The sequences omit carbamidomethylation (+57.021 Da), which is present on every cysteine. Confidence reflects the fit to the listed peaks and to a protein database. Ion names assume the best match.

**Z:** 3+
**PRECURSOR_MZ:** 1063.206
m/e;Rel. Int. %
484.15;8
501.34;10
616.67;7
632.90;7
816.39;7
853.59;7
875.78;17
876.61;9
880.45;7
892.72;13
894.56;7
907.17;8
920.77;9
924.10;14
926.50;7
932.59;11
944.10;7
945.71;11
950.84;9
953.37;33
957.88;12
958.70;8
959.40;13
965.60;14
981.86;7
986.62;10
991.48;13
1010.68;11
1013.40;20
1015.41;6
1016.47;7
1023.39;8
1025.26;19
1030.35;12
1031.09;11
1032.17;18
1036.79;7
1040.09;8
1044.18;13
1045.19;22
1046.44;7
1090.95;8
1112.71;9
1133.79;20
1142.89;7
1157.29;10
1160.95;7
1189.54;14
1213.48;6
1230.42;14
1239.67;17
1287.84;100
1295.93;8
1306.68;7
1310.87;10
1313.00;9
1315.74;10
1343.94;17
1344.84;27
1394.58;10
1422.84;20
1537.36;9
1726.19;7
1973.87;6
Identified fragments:
953.37 y17++
1010.68 y18++
1189.54 y21++
1287.84 y23++
1343.94 y24++
501.34 b5
959.40 y9-NH3
944.10 y17-H2O++
484.15 b5-NH3
Sequence: QDTGVLPVQMVDPTEGNLVW[Dioxidation]FLDKPAASK [0.15]; alternatively QDTGVLPVQM[Dioxidation]VDPTEGNLVWFLDKPAASK [0.10]
Same sequence; the site is what is uncertain.

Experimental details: Source species: Ceratopteris richardii. Proteolysis: trypsin. The measurements were made on Orbitrap Fusion. Fragment tolerance: 0.5 m/z.